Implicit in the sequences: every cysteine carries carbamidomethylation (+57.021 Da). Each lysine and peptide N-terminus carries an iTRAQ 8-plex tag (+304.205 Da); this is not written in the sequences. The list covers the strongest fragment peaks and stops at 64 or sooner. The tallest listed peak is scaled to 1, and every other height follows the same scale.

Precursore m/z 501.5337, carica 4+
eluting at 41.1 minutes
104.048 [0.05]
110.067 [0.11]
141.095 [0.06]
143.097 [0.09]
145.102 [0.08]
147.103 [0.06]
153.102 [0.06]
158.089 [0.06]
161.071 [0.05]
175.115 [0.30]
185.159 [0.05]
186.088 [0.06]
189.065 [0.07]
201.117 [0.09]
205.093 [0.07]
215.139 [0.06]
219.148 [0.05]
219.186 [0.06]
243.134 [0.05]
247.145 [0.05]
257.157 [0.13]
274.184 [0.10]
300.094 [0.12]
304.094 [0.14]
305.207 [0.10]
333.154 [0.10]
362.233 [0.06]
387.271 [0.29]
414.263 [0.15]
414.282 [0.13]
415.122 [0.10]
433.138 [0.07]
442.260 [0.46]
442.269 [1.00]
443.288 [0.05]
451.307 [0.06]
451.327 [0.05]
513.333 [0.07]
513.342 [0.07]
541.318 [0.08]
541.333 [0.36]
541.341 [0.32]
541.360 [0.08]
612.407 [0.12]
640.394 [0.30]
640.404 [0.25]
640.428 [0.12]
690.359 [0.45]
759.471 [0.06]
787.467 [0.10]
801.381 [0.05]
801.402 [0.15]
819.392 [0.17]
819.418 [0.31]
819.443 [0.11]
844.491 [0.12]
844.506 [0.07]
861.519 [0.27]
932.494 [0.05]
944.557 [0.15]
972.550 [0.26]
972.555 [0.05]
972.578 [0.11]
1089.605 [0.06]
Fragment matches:
257.157,y2-NH3
274.184,y2
304.094,internal GMD
333.154,internal FGQ
387.271,y3
414.282,a1
433.138,internal EGMD
442.269,b1
513.342,a2
541.341,b2
612.407,a3
640.404,b3
690.359,y6
787.467,b4
801.402,y7-H2O
819.392,y7
844.506,b5
932.494,y8
944.557,a6
972.555,b6
Putative peptide: HVVFGQVLEGMDIVR, 99%
Modified residues: only the fixed ones
Calculated mass: 2002.0977 Da
Bond coverage: 11 of 14

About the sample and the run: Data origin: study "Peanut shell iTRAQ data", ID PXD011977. The specimen is from Arachis hypogaea. Sample conditions: run type: fraction series; material: shell; extract: high-pH reversed-phase peptide fraction; itraq channels: mixed treatment conditions. The digest was prepared with trypsin. The instrument used was TripleTOF 5600.